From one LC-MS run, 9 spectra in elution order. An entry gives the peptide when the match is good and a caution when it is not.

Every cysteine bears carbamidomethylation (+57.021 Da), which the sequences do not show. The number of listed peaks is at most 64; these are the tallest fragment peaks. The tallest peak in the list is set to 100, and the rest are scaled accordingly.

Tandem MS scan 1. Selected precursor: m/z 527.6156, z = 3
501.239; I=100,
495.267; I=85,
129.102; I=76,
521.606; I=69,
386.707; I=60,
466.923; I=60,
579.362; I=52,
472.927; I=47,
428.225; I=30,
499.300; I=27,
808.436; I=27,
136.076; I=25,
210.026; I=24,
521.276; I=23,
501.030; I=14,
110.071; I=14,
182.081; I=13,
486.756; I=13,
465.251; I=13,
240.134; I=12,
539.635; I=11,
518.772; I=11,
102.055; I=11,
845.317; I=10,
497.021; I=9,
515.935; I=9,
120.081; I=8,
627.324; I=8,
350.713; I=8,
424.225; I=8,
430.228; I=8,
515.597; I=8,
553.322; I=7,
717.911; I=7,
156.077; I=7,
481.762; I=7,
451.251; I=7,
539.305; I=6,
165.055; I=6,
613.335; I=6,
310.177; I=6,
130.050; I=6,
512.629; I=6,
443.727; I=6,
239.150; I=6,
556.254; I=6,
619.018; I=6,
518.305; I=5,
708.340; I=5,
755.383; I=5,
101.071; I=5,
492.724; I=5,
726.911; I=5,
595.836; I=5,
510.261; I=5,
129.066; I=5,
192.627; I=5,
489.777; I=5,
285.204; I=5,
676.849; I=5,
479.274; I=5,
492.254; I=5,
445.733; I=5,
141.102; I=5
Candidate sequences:
  ARRSVSDNDIRKY via the M+1 peak, probability 0.99
Molecular formula: C65H110N24O22
Organism: Homo sapiens
Neutral mass: 1579.825 Da (M+1 peak)
Ions assigned:
immonium Y: 136.076
y(1): 182.081
b(3)²⁺: 192.627
y(2): 310.177
b(7)²⁺: 386.707
b(8)²⁺: 443.727
b(9)-NH3²⁺: 492.724
b(9)²⁺: 501.239
precursor-H2O³⁺: 521.276
precursor-NH3³⁺: 521.606
b(5)-NH3: 553.322
y(4): 579.362
b(11)-NH3²⁺: 627.324
y(11)²⁺: 676.849
b(7)-NH3: 755.383
y(6): 808.436

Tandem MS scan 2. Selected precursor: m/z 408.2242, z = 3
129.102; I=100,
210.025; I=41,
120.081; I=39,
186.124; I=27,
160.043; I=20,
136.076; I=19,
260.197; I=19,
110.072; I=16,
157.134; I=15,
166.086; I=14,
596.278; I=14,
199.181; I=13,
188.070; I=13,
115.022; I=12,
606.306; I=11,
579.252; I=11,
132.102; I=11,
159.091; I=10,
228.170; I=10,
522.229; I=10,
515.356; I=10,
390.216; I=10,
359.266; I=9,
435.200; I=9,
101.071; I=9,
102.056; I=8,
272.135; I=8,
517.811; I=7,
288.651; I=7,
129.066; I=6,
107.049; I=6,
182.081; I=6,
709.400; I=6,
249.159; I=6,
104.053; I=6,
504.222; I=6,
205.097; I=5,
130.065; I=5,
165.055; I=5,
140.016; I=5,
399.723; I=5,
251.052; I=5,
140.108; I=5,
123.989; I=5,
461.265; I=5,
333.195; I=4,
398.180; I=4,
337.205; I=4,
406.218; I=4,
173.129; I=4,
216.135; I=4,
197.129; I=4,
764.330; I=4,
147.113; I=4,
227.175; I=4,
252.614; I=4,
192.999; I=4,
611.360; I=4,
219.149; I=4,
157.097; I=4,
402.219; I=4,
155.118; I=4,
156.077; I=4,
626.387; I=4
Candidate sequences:
  RDYSGQGVVKL via the M+1 peak, probability 0.99
Molecular formula: C53H88N16O17
Organism: Homo sapiens
Neutral mass: 1221.651 Da (M+1 peak)
Ions assigned:
immonium Q: 101.071
y(1): 132.102
immonium Y: 136.076
b(4)-H2O²⁺: 252.614
y(2): 260.197
b(2): 272.135
y(3): 359.266
precursor-NH3³⁺: 402.219
b(3): 435.200
b(4)-H2O: 504.222
y(5): 515.356
b(4): 522.229
b(5): 579.252
y(6)-NH3: 626.387
b(7): 764.330

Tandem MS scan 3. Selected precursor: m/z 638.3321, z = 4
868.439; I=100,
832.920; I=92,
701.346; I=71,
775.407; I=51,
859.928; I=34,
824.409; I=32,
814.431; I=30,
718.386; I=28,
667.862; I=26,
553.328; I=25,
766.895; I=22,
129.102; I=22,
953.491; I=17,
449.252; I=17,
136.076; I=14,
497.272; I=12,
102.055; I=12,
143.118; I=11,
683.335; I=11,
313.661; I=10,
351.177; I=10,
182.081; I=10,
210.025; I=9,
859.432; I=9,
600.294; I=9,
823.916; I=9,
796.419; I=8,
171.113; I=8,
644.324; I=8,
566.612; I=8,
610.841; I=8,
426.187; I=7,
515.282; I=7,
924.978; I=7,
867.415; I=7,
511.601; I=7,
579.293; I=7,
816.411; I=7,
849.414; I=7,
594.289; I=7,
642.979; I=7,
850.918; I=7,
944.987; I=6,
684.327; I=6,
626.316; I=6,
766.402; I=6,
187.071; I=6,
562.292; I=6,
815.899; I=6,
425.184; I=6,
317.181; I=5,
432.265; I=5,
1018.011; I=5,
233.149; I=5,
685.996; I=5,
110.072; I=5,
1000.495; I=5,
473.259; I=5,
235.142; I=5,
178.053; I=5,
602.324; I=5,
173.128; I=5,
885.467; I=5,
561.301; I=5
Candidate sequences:
  KTSPTEGLADNTNDLEKRRQIY via the M+1 peak, probability 0.99
Molecular formula: C107H177N33O39
Organism: Homo sapiens
Neutral mass: 2549.299 Da (M+1 peak)
Ions assigned:
immonium E: 102.055
immonium Y: 136.076
internal-GL-CO: 143.118
internal-GL: 171.113
y(1): 182.081
internal-EG: 187.071
b(6)-H2O²⁺: 313.661
b(3): 317.181
b(7)²⁺: 351.177
y(6)²⁺: 432.265
b(5)-H2O: 497.272
b(5): 515.282
y(8)²⁺: 553.328
y(14)³⁺: 579.293
y(9)-NH3²⁺: 602.324
y(9)²⁺: 610.841
b(6)-H2O: 626.316
b(6): 644.324
y(10)²⁺: 667.862
b(7)-H2O: 683.335
b(7): 701.346
y(11)²⁺: 718.386
y(12)-H2O²⁺: 766.402
y(12)-NH3²⁺: 766.895
y(12)²⁺: 775.407
b(8)-H2O: 796.419
b(8): 814.431
y(13)-H2O²⁺: 823.916
y(13)-NH3²⁺: 824.409
y(13)²⁺: 832.920
y(14)-H2O²⁺: 859.432
y(14)-NH3²⁺: 859.928
y(14)²⁺: 868.439
b(9): 885.467
y(15)²⁺: 924.978
y(16)-NH3²⁺: 944.987
y(16)²⁺: 953.491
b(10): 1000.495
y(17)²⁺: 1018.011

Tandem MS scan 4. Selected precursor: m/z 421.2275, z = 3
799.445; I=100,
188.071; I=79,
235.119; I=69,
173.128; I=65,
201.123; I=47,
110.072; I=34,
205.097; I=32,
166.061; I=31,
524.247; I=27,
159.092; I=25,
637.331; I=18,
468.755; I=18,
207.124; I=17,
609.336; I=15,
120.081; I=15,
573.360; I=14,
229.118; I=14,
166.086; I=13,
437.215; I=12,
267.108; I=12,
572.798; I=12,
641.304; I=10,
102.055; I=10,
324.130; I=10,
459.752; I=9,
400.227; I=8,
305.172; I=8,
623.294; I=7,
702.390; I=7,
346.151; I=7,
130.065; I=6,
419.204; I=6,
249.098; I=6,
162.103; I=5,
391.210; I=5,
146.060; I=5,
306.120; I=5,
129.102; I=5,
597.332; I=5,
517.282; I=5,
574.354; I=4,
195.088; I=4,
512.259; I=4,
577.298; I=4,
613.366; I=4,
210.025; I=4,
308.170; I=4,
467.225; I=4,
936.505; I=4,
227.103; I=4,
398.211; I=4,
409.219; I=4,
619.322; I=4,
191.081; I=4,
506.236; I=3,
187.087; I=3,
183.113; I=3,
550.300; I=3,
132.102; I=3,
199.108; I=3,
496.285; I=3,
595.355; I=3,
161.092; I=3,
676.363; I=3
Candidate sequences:
  VEPHPELRVW, probability 0.99
Molecular formula: C59H88N16O15
Mass error: -0.7 ppm
Organism: Homo sapiens
Neutral mass: 1260.661 Da
Specificity: one end was not made by the enzyme
Ions assigned:
immonium E: 102.055
immonium H: 110.072
immonium W: 159.092
y(1)-H2O: 187.087
a(2): 201.123
y(1): 205.097
b(2): 229.118
y(6)²⁺: 400.227
y(7)-H2O²⁺: 459.752
y(7)²⁺: 468.755
internal-PELR: 496.285
y(8)²⁺: 517.282
y(9)-H2O²⁺: 572.798
internal-PELRV: 595.355
y(5): 702.390
y(6): 799.445
y(7): 936.505

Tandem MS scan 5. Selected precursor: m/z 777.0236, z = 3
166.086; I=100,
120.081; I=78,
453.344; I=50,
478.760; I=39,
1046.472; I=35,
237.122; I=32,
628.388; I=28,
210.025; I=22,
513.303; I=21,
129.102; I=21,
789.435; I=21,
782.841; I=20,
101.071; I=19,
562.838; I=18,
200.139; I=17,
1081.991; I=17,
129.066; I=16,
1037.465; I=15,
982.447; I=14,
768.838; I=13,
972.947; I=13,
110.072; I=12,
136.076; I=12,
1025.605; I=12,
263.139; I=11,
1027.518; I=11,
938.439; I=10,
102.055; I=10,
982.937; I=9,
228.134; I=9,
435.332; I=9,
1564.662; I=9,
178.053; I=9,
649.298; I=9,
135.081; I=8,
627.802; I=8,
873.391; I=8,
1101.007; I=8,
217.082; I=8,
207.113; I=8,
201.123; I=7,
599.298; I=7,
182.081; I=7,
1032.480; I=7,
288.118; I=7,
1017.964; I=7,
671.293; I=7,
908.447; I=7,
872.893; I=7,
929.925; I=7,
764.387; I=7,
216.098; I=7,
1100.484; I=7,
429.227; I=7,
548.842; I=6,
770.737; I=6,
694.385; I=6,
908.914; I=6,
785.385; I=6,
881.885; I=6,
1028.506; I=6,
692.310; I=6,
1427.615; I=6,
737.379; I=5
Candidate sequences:
  GASCEDIARVCHAHPTLSEAF via the M+1 peak, probability 0.90
Molecular formula: C97H150N30O33S2
Organism: Homo sapiens
Neutral mass: 2328.049 Da (M+1 peak)
Ions assigned:
a(2): 101.071
immonium E: 102.055
immonium H: 110.072
immonium F: 120.081
b(2): 129.066
y(1): 166.086
internal-LS: 201.123
b(3): 216.098
internal-SE: 217.082
y(2): 237.122
internal-SEA: 288.118
y(7): 764.387
b(14)²⁺: 782.841
b(16)-H2O²⁺: 872.893
b(16)-H2O²⁺ isotope: 873.391
b(16)²⁺: 881.885
b(17)-NH3²⁺: 929.925
b(17)²⁺: 938.439
b(18)-H2O²⁺: 972.947
b(19)-H2O²⁺: 1037.465
b(19)²⁺: 1046.472
b(20)²⁺: 1081.991
b(13): 1427.615
b(14): 1564.662

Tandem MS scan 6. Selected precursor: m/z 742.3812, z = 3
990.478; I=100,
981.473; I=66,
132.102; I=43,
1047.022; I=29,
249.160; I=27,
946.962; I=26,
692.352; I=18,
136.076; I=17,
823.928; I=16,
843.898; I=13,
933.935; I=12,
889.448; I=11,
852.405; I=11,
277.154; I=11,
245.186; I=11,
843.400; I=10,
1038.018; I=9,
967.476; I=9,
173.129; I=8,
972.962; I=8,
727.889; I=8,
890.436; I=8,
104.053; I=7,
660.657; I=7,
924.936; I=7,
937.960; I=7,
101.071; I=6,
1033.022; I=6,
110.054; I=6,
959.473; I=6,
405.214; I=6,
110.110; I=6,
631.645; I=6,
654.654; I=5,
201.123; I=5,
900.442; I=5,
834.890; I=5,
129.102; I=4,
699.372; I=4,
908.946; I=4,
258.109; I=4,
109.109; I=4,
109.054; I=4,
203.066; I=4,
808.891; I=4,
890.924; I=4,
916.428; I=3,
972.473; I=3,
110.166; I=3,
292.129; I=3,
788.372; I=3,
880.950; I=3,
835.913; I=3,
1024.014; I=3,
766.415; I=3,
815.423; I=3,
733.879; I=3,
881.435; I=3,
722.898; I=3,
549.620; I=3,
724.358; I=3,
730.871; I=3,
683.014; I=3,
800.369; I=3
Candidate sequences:
  IYQEGVKRKDLNSDMDSIL via the M+1 peak, probability 0.99
Molecular formula: C95H158N26O33S
Organism: Homo sapiens
Neutral mass: 2224.122 Da (M+1 peak)
Ions assigned:
immonium Q: 101.071
immonium M: 104.053
y(1): 132.102
immonium Y: 136.076
internal-SI-CO: 173.129
internal-SI: 201.123
internal-SD: 203.066
y(2): 245.186
a(2): 249.160
internal-QE: 258.109
b(2): 277.154
internal-YQ: 292.129
b(3): 405.214
b(12)²⁺: 722.898
b(13)²⁺: 766.415
b(14)²⁺: 823.928
b(15)²⁺: 889.448
b(16)-H2O²⁺: 937.960
b(16)²⁺: 946.962
b(17)-H2O²⁺: 981.473
b(17)²⁺: 990.478
b(18)-H2O²⁺: 1038.018
b(18)²⁺: 1047.022

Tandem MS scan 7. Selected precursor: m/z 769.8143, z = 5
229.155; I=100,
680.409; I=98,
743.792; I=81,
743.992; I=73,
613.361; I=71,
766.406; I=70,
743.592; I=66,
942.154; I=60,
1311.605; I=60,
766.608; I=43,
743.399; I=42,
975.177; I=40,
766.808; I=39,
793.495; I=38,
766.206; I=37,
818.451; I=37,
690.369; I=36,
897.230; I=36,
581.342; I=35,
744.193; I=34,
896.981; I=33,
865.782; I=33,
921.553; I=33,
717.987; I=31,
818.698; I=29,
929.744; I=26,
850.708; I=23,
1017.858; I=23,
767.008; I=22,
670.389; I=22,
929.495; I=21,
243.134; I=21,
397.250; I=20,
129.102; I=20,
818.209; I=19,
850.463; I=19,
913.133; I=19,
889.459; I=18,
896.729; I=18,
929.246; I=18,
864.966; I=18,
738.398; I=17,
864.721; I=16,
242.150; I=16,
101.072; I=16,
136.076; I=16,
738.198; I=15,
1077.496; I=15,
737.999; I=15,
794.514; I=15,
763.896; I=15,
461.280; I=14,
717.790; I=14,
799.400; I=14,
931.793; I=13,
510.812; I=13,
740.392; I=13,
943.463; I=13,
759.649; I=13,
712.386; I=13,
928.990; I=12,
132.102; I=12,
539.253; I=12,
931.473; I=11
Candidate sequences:
  RVLPDVLQVSAAPPGPRGRQAPTSPPRMTVHEGQEL via the M+1 peak, probability 0.90
Molecular formula: C166H275N53O50S
Organism: Homo sapiens
Neutral mass: 3844.035 Da (M+1 peak)
Ions assigned:
immonium Q: 101.072
y(1): 132.102
y(2)-H2O: 243.134
b(7)²⁺: 397.250
b(8)²⁺: 461.280
b(9)²⁺: 510.812
b(5): 581.342
b(6): 680.409
y(35)⁵⁺: 738.398
precursor-NH3⁵⁺: 766.206
precursor-NH3⁵⁺ isotope: 766.406
precursor-NH3⁵⁺ 2nd isotope: 766.608
precursor-NH3⁵⁺ 3rd isotope: 766.808
b(7): 793.495
y(24)³⁺: 865.782
y(25)³⁺: 889.459
y(26)³⁺: 913.133
b(8): 921.553
y(27)³⁺: 942.154
y(28)³⁺: 975.177
y(29)³⁺: 1017.858

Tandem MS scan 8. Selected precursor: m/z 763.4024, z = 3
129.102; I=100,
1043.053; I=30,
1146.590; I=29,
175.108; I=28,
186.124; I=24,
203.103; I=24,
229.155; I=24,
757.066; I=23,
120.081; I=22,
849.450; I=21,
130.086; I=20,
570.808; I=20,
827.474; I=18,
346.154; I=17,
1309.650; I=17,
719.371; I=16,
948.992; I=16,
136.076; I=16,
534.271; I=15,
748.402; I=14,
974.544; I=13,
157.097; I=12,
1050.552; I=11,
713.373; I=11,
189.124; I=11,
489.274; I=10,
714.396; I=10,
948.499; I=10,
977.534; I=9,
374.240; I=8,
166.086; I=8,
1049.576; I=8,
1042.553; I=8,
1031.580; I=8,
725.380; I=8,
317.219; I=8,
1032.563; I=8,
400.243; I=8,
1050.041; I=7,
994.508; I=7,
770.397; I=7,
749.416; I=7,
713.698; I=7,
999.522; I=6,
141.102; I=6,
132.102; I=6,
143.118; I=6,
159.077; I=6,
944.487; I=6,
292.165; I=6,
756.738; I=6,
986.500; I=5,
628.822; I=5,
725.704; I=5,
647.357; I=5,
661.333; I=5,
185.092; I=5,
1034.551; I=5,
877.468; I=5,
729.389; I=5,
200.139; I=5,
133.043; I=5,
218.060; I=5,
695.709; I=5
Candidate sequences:
  TTGAVRQIFGDYKTTICGKGL via the M+2 peak, probability 0.99
Molecular formula: C100H164N28O31S
Organism: Homo sapiens
Neutral mass: 2287.185 Da (M+2 peak)
Ions assigned:
immonium F: 120.081
y(1): 132.102
immonium C(cam): 133.043
immonium Y: 136.076
internal-TG: 159.077
a(2): 175.108
b(2)-H2O: 185.092
internal-GK: 186.124
y(2): 189.124
b(2): 203.103
internal-CG: 218.060
internal-YK: 292.165
y(3): 317.219
internal-CGK: 346.154
y(4): 374.240
y(9)²⁺: 489.274
y(5): 534.271
y(10)²⁺: 570.808
y(6): 647.357
b(7): 714.396
b(13)²⁺: 719.371
y(7): 748.402
precursor-H2O³⁺: 756.738
precursor-NH3³⁺: 757.066
b(8): 827.474
y(8): 849.450
b(9): 974.544
y(19)²⁺: 1042.553
y(19)²⁺ isotope: 1043.053
b(11): 1146.590
b(12): 1309.650

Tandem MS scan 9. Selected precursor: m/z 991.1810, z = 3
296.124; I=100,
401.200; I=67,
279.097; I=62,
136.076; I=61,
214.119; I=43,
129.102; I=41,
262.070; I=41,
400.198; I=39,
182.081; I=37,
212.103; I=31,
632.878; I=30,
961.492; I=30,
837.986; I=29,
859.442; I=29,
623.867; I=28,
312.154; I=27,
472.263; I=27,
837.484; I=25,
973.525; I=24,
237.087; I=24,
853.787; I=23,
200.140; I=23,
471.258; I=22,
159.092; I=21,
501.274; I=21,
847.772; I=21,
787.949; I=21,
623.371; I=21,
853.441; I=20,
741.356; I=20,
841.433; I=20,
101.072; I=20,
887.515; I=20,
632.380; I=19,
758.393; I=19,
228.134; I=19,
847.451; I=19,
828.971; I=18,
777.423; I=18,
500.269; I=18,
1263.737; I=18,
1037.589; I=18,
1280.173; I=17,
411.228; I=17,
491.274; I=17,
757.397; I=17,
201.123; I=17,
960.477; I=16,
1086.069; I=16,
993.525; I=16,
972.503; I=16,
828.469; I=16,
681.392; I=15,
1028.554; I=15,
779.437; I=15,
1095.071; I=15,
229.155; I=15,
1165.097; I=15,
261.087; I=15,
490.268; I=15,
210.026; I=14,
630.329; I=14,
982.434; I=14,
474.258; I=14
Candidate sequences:
  QVKVQGPKGLVEPVDVVDNADGTQTVNY via the M+2 peak, probability 0.60
Neutral mass: 2970.521 Da (M+2 peak)
Ions assigned:
a(1): 101.072
immonium Y: 136.076
y(1): 182.081
a(2): 200.140
b(2): 228.134
y(2)-NH3: 279.097
y(2): 296.124
internal-PVD: 312.154
b(12)-H2O²⁺: 623.371
b(12)-NH3²⁺: 623.867
b(12)²⁺: 632.380
b(12)²⁺ isotope: 632.878
b(15)-NH3²⁺: 779.437
b(15)²⁺: 787.949
b(16)-H2O²⁺: 828.469
b(16)-NH3²⁺: 828.971
b(16)²⁺: 837.484
b(16)²⁺ isotope: 837.986
b(20)-NH3²⁺: 1028.554
b(21)-NH3²⁺: 1086.069
b(23)-NH3²⁺: 1165.097
b(12): 1263.737

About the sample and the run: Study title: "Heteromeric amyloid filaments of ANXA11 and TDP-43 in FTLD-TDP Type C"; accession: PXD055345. Taxonomy: Homo sapiens. Recorded for this sample: material: prefrontal cortex, sarkosyl-insoluble filament extract; clinical group: FTLD-TDP type C; extract: sarkosyl-insoluble, chymotrypsin digest; fraction: 3. The enzyme used for digestion was chymotrypsin. How were the spectra acquired? On Q Exactive Plus, using HCD.